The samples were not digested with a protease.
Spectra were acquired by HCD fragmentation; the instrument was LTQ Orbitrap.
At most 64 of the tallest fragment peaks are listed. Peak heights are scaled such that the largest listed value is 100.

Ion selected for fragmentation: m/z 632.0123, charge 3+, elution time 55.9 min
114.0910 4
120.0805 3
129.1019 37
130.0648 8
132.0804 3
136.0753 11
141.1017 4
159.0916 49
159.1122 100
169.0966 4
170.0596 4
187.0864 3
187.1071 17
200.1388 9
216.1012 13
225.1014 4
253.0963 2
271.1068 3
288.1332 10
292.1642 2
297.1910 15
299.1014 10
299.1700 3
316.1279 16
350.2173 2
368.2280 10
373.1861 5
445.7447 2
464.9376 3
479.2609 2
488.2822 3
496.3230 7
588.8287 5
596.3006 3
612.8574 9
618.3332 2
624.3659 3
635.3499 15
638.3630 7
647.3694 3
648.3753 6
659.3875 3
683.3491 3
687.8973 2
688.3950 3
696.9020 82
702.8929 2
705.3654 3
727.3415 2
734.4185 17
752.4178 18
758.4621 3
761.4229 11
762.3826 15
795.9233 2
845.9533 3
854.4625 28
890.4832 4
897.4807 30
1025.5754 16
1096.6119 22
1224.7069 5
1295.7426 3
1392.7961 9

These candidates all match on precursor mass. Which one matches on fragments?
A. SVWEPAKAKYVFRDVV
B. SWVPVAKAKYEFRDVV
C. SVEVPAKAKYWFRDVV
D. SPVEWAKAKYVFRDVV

Best fit: A

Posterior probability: 99%
Labelled peaks: y4 = 488.28; y5 = 635.35; y6 = 734.42; y7 = 897.48; y8 = 1025.58; y9 = 1096.61; y10 = 1224.71; y10 2+ = 612.86; y11 = 1295.74; y11 2+ = 648.38; y12 = 1392.80; y12 2+ = 696.90; y13 2+ = 761.42; y14 2+ = 854.46; b2 = 187.11; b3 = 373.19; y12-H2O 2+ = 687.90; y12-NH3 2+ = 688.40; y13-H2O 2+ = 752.42; y14-NH3 2+ = 845.95; b2-H2O = 169.10; a2 = 159.11; int. AK = 200.14; int. WE-CO = 288.13; int. KY = 292.16; int. PAK = 297.19; int. WE = 316.13; int. PAKA = 368.23; int. PAKAK = 496.32; int. PAKAKY = 659.39; immonium F = 120.08; immonium Y = 136.08; immonium W = 159.09